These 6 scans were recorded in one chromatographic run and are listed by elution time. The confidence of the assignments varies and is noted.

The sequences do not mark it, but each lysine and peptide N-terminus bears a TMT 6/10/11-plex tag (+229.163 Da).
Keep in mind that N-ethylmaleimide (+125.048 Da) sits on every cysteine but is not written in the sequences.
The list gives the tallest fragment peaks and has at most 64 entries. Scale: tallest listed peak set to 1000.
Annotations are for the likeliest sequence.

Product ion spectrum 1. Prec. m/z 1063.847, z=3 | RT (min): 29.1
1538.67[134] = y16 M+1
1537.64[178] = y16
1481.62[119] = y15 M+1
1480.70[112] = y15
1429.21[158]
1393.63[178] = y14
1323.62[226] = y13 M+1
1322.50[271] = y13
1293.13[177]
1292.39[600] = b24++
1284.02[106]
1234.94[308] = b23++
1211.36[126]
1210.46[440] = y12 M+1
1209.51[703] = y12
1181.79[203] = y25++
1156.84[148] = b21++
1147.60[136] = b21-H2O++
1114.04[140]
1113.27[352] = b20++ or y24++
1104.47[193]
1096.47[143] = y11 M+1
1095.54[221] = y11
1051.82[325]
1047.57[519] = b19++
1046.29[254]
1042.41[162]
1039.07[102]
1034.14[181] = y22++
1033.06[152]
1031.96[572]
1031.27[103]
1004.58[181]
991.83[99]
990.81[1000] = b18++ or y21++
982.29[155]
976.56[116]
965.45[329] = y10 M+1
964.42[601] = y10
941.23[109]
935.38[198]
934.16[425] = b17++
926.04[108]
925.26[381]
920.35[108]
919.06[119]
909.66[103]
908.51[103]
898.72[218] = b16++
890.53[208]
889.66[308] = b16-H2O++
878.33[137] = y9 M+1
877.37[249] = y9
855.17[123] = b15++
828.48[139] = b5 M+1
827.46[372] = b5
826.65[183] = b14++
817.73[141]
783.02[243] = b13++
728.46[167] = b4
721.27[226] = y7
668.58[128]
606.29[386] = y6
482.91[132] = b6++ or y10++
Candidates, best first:
#1 LEQQVHSASSGPNSGSAINMSGVDSGEGTR selected as M+1: very likely
Organism: Mus musculus

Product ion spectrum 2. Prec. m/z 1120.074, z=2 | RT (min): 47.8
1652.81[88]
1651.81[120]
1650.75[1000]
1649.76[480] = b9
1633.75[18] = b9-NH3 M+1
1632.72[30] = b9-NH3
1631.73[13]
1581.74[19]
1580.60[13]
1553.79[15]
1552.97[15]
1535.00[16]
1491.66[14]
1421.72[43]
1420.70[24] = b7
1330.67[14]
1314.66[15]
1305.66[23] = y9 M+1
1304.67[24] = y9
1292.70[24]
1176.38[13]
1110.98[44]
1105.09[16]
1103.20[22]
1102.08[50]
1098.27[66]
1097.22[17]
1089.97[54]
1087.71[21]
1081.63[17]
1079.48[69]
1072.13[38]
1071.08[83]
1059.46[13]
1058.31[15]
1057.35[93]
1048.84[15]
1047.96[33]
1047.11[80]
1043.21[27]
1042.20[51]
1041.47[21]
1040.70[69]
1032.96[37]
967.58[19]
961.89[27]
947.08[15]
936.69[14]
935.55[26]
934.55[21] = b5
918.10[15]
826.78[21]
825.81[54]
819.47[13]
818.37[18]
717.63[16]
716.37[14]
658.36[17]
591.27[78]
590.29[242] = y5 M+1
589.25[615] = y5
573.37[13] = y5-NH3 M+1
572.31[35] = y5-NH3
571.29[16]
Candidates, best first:
#1 TCVFEKENDPSVMR selected as M+1: near certain
Organism: Mus musculus

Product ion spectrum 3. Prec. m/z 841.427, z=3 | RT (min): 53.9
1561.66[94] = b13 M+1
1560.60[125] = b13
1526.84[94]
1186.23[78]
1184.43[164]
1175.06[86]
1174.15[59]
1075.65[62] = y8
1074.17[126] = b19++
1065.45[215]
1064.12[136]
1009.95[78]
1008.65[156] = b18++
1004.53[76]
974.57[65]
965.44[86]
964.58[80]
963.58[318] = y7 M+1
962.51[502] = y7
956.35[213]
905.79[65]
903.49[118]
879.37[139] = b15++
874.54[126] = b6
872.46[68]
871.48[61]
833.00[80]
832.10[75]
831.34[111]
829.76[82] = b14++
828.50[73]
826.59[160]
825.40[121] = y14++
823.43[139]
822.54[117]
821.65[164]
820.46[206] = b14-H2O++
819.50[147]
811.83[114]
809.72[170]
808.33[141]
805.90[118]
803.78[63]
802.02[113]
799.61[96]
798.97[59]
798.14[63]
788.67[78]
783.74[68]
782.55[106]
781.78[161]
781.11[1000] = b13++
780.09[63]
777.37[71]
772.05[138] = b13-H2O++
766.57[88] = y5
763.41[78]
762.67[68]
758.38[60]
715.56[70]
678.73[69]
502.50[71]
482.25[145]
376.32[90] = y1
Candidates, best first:
#1 MSEPEAETN[Deamidated]GGNLPVTASMK: likely
#2 MSEPEAETNGGN[Deamidated]LPVTASMK: long shot
These differ only in where the modification sits.

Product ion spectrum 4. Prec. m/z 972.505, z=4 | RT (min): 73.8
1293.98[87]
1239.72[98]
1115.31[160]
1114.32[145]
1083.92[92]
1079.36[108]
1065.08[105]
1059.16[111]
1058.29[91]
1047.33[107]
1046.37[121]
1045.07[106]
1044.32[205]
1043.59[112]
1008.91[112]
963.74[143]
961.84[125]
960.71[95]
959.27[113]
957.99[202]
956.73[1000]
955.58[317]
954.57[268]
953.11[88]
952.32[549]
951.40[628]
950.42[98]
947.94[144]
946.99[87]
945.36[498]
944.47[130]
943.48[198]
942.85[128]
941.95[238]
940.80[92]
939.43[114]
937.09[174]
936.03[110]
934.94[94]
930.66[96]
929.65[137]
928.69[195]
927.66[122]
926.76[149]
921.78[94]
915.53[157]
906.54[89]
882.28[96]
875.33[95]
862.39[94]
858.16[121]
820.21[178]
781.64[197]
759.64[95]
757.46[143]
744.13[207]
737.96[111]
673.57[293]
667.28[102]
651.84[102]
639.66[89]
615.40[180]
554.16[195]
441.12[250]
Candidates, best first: unidentified

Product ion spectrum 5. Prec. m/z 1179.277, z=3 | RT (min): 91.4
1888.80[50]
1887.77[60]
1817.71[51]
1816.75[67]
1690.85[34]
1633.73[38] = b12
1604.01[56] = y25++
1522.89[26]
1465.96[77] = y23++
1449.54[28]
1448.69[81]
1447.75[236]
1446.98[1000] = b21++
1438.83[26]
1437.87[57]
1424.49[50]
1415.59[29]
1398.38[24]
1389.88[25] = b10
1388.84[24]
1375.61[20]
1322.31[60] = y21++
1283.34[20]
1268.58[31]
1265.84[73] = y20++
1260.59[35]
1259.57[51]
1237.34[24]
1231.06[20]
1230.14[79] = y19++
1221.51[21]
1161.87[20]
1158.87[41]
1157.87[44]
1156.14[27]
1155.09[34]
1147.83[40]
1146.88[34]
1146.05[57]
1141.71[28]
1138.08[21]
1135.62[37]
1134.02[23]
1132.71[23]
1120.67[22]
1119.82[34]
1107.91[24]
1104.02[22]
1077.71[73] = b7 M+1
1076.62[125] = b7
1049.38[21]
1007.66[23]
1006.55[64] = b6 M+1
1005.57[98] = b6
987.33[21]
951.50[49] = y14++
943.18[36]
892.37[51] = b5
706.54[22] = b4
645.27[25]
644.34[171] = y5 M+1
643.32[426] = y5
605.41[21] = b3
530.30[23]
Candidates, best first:
#1 VYLTWLAPSEEDQATQETQKDPREEL selected as M+1: very likely
Organism: Mus musculus

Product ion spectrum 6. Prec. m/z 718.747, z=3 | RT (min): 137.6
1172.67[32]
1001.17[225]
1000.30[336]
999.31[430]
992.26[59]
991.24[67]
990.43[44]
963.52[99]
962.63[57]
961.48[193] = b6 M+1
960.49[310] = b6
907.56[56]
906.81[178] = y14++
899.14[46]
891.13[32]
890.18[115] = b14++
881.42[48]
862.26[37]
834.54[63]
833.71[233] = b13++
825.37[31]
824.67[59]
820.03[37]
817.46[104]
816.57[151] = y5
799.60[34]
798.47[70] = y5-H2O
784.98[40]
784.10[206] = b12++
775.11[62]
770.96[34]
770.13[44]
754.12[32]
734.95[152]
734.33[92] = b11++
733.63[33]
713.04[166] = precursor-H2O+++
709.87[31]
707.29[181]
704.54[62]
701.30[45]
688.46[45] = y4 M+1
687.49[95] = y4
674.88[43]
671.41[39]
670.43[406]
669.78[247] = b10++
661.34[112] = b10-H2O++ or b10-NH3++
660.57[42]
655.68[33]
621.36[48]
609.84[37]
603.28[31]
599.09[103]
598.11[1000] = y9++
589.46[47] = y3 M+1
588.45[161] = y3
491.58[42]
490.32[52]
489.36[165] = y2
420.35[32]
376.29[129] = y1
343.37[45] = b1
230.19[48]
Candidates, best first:
#1 IFQNLDGALDEVVLK with a sodium ion in place of a proton (+21.982 Da) (unlocalised): very likely

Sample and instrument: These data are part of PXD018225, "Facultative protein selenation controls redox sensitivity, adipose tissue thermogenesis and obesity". Organism(s): Mus musculus. Protease for the digest: trypsin. Recorded with CID fragmentation (instrument: LTQ Orbitrap Velos). Expect fragment mass errors of up to 0.5 m/z.